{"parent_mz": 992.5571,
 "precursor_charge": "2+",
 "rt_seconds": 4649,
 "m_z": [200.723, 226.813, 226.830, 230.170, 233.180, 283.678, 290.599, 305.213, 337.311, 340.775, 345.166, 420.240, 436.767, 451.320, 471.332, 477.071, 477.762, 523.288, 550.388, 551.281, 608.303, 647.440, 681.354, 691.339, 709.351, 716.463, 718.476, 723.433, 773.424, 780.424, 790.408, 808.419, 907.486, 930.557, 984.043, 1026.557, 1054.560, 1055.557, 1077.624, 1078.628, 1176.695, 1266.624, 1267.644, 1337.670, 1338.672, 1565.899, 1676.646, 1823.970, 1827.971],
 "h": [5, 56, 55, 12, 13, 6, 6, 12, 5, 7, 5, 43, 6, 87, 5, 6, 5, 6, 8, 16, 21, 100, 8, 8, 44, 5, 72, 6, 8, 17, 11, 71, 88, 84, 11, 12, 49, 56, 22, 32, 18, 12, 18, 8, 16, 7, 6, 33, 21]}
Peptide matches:
1. [+304.2071]-DMGTVVFPDAPVK[+304.2071], probability 99%
Mods: a TMTpro tag on the N-terminus and a TMTpro tag on K13
Elemental formula: C78[13C]14H148N16[15N]4O25S
Monoisotopic mass: 1983.0996 Da
Share of listed intensity explained: 72%
Cleavages seen: 11 of 12
Residues the ladder does not order: P8-D9
Identified fragments: whole tag = 305.213; b1 = 420.240; y1 = 451.320; a2 = 523.288; y2 = 550.388; b2 = 551.281; b3 = 608.303; y3 = 647.440; a4 = 681.354; b4-H2O = 691.339; b4 = 709.351; y4 = 718.476; a5 = 780.424; b5-H2O = 790.408; b5 = 808.419; b6 = 907.486; y6 = 930.557; precursor-NH3²⁺ = 984.043; a7 = 1026.557; b7 = 1054.560; b7 iso1 = 1055.557; y7 = 1077.624; y8 = 1176.695; b9 = 1266.624; b10 = 1337.670

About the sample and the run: The enzyme used for digestion was trypsin. Measurements were performed with Orbitrap Fusion Lumos as the instrument.